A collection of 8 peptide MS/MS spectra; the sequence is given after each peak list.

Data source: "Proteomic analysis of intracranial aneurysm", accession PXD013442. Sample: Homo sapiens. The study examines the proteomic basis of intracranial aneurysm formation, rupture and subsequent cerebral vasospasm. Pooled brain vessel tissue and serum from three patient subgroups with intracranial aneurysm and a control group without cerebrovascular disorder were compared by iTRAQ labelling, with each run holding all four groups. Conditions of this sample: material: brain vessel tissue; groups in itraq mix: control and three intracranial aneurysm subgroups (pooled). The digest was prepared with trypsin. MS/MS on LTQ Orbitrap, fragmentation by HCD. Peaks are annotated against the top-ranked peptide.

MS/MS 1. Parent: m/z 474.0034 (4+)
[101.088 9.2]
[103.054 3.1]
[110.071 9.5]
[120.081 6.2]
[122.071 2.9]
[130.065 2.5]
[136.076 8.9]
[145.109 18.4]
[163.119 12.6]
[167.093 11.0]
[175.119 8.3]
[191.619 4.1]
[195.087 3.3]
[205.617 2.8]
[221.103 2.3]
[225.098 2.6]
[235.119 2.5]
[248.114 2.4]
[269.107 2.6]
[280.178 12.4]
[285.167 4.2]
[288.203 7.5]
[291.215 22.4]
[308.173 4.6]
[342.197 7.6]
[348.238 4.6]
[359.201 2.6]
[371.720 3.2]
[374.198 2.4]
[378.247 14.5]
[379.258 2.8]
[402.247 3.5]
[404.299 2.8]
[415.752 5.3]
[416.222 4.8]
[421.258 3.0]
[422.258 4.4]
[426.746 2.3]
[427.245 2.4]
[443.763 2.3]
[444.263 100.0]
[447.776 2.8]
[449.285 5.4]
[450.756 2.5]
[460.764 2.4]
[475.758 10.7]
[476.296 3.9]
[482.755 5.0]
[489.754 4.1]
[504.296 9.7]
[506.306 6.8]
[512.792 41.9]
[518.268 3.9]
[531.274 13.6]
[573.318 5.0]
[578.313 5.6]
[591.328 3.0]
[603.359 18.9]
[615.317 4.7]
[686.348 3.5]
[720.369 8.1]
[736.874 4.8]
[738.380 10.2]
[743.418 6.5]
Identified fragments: y1 +K[+144.1021] (291.215), y2 +S (378.247), y3 +A (449.285), y4 +G (506.306), y5 +P (603.359), y7++ +AR (415.752), y8++ +G (444.263), y9++ +H (512.792), y9+++ (342.197), y10++ +M (578.313), y12++ +SE (686.348), y13++ +T (736.874), b1 +[+144.1021]-Y (308.173), b2 +L (421.258), b5 +TSE (738.380), y6-NH3++ (371.720), b3-H2O (504.296), b4-H2O (591.328), b5-H2O (720.369), a1 (280.178), HG-CO internal (167.093), HG internal (195.087), MH internal (269.107), GAR internal (285.167), imm. H (110.071), imm. Y (136.076), tag ion (145.109)
Potential peptides: {"[+144.1021]-YLTSEMHGARPGASK[+144.1021]": "firm"}

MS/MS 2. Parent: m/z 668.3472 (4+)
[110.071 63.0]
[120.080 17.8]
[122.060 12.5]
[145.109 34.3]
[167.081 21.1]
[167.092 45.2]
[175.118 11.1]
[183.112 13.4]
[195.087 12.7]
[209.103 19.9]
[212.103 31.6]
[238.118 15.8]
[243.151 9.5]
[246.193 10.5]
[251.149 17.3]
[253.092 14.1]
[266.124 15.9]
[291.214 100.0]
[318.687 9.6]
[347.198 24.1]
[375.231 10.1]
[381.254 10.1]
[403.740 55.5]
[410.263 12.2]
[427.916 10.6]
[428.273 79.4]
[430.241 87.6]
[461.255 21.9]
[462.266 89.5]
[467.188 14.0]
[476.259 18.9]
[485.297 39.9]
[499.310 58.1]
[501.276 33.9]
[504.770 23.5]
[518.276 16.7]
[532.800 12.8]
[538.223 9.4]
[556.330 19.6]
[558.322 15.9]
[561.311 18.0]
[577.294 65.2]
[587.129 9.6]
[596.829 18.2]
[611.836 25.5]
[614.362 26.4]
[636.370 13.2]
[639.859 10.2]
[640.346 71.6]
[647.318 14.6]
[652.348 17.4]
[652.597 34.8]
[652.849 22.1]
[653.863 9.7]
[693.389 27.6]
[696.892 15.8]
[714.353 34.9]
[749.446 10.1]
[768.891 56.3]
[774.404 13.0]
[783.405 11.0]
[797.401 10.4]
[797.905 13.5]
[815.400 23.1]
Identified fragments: y1 +R (175.118), y3 +SI (375.231), y4 +S (462.266), y5 +D (577.294), y6 +H (714.353), y7 +T (815.400), b3 +[+144.1021]-MLE (518.276), b4 +E (647.318), prec-CH4SO++++ (652.348), imm. H (110.071), tag ion (145.109), prec-CH4SO++++ M+1 (652.597), prec-CH4SO++++ M+2 (652.849)
Potential peptides: {"[+144.1021]-MLEEIM[+15.9949]K[+144.1021]YEASILTHDSSIR": "good"}

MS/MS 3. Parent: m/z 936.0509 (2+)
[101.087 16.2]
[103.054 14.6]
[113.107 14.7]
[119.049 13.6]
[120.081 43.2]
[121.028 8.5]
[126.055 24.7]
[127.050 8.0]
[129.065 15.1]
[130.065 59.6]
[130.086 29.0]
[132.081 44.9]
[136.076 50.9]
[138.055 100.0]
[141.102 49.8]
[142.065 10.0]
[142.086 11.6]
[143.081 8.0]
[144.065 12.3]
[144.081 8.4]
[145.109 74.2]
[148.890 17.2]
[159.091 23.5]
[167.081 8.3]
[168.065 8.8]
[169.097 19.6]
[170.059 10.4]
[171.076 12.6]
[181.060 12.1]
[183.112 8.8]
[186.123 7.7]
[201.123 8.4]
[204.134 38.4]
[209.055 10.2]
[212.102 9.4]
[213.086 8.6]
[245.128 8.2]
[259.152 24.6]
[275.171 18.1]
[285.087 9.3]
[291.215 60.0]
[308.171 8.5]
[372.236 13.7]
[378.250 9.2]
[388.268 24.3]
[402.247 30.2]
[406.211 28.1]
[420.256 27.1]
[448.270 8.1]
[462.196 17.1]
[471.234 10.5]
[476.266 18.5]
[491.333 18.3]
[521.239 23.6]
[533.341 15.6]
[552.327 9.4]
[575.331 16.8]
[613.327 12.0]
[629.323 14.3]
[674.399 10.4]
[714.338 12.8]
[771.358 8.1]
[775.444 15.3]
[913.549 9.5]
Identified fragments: y1 +K[+144.1021] (291.215), y2 +S (378.250), y3 +L (491.333), y7 (913.549), b3 +[+144.1021]-SPF (476.266), b4 +V (575.331), b5 +V (674.399), a3 (448.270), imm. F (120.081), tag ion (145.109)
Potential peptides: {"[+144.1021]-SPFVVNVAPPLDLSK[+144.1021]": "good"}

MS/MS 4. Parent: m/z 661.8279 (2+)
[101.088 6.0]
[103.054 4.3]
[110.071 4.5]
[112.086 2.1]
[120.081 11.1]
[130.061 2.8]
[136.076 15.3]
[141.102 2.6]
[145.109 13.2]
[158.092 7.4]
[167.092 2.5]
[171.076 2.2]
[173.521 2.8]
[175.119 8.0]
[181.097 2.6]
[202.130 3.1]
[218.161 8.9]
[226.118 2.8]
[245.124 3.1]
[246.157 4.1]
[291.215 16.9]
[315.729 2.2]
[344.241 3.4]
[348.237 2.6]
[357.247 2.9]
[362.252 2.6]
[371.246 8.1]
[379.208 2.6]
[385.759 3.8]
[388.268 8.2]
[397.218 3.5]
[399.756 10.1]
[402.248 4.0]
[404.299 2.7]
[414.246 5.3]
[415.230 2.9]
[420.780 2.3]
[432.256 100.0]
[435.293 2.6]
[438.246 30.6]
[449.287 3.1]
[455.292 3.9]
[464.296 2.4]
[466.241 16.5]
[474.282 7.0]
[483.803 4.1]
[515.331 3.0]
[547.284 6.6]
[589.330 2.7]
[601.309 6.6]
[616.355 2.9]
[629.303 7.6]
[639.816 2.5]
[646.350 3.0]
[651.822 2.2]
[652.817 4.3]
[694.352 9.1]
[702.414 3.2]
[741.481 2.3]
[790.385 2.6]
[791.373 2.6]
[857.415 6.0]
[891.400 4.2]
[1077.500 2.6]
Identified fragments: y1 +R (175.119), y4 +GIS (432.256), y5 +D (547.284), y6 +F (694.352), y7 +Y (857.415), y9 +GY (1077.500), b1 +[+144.1021]-T (246.157), b3 +GY (466.241), b4 +Y (629.303), b6 +FD (891.400), y1-NH3 (158.092), y2-NH3 (245.124), y4-H2O (414.246), y4-NH3 (415.230), a1 (218.161), a3 (438.246), a4 (601.309), prec-H2O++ (652.817), imm. R-NH3 (112.086), imm. F (120.081), imm. Y (136.076), tag ion (145.109)
Potential peptides: {"[+144.1021]-TGYYFDGISR": "firm"}

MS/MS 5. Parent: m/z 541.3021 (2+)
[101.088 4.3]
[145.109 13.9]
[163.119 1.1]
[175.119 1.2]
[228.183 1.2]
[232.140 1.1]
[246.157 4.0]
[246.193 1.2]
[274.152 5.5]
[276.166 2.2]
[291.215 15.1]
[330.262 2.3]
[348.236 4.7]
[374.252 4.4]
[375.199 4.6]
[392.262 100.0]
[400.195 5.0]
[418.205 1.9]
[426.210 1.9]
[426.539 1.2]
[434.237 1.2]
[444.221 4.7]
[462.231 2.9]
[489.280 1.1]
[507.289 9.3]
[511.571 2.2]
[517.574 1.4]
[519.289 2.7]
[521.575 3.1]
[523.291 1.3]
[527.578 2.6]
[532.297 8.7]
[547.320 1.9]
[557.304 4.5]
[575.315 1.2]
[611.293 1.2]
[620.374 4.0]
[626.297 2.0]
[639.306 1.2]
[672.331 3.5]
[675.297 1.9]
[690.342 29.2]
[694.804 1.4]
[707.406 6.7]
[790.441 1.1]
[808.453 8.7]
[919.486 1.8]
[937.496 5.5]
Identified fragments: y1 +K[+144.1021] (291.215), y2 +T (392.262), y3 +D (507.289), y4 +L (620.374), y5 +S (707.406), y6 +T (808.453), b1 +[+144.1021]-E (274.152), b2 +T (375.199), b3 +S (462.231), b4 +L (575.315), b5 +D (690.342), y2-H2O (374.252), y3-H2O (489.280), y6-H2O (790.441), b3-H2O (444.221), b4-H2O (557.304), b5-H2O (672.331), a1 (246.157), a3 (434.237), a4 (547.320), prec-H2O++ (532.297), tag ion (145.109)
Potential peptides: {"[+144.1021]-ETSLDTK[+144.1021]": "firm"}

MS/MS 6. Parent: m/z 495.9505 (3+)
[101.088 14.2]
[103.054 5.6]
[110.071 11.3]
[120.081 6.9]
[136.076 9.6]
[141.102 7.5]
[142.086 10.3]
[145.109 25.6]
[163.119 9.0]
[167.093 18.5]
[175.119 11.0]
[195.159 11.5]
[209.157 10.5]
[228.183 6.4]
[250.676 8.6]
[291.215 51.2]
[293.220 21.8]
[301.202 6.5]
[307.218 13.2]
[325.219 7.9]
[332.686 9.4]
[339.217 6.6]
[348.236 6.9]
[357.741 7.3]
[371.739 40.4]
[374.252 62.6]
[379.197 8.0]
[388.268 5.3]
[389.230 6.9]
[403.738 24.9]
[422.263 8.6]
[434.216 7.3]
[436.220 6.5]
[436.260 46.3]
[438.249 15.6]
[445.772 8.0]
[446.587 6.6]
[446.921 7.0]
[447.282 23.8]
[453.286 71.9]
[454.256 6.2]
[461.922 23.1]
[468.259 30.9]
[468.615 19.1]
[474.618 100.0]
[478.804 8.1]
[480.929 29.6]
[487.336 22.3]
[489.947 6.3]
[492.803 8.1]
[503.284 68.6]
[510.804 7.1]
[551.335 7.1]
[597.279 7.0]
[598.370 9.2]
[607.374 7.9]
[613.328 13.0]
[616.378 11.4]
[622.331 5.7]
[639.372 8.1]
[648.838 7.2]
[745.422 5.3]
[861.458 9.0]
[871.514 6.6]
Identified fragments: y1 +K[+144.1021] (291.215), y2 +M[+15.9949] (438.249), y3 +I (551.335), b1++ +[+144.1021]-K[+144.1021] (209.157), b3++ +M[+15.9949]L (339.217), b4++ +E (403.738), b5++ +E (468.259), y2-CH4SO (374.252), y3-CH4SO (487.336), y4-CH4SO (616.378), y5-CH4SO (745.422), b5-CH4SO (871.514), prec-CH4SO+++ (474.618), prec-H2O+++ (489.947), tag ion (145.109)
Potential peptides: {"[+144.1021]-K[+144.1021]M[+15.9949]LEEIM[+15.9949]K[+144.1021]": "good"}

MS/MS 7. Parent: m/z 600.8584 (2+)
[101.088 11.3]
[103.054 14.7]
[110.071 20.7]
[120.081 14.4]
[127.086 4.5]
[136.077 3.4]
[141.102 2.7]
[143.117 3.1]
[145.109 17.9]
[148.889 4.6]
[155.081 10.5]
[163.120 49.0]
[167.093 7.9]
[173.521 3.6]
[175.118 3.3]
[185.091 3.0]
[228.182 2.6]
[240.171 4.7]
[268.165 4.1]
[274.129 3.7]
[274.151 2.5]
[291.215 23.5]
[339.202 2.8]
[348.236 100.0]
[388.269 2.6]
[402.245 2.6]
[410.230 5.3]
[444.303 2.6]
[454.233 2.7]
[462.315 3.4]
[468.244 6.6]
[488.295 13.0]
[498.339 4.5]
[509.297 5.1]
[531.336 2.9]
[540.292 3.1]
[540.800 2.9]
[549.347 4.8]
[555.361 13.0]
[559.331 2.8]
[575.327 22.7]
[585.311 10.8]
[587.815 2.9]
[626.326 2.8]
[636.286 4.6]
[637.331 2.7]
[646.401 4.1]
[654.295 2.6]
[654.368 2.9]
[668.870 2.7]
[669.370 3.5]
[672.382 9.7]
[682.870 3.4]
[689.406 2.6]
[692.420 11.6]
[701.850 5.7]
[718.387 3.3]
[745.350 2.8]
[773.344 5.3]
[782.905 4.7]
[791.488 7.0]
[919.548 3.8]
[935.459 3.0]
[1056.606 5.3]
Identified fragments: y1 +R (175.118), y4 +PLL (498.339), y5 +G (555.361), y6 +H (692.420), y7 +V (791.488), y8 +Q (919.548), b2 +[+144.1021]-HQ (410.230), b3 +V (509.297), imm. H (110.071), tag ion (145.109)
Potential peptides: {"[+144.1021]-HQVHGPLLR": "good"}

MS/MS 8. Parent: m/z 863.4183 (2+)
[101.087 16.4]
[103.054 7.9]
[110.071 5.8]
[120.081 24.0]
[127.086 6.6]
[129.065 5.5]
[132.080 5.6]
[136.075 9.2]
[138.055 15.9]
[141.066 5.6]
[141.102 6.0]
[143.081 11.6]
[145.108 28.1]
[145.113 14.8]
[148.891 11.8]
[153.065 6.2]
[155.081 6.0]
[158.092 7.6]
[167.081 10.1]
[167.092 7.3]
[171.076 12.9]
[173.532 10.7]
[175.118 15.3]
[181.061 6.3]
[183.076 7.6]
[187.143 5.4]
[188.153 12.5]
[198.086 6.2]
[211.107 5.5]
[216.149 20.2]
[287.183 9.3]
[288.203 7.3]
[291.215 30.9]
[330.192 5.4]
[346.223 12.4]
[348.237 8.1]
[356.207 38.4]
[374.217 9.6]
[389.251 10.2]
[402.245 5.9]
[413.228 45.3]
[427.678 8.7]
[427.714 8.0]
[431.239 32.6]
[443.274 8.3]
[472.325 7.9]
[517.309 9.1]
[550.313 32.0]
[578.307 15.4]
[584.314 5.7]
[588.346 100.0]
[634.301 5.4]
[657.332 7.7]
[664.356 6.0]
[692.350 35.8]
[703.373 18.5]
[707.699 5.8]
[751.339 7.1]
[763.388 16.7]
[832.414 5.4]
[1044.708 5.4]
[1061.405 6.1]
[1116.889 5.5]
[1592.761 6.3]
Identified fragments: y1 +R (175.118), y2 +L (288.203), y3 +T (389.251), y4 +Q (517.309), y5 +A (588.346), y6 +D (703.373), y7 +E (832.414), b1 +[+144.1021]-A (216.149), b2 +A (287.183), b3 +S (374.217), b4 +G (431.239), b5 +F (578.307), b6 +N (692.350), b7 +A (763.388), y1-NH3 (158.092), b3-H2O (356.207), b4-H2O (413.228), a1 (188.153), a3 (346.223), a5 (550.313), a6 (664.356), imm. F (120.081), tag ion (145.108)
Potential peptides: {"[+144.1021]-AASGFNAMEDAQTLR": "firm"}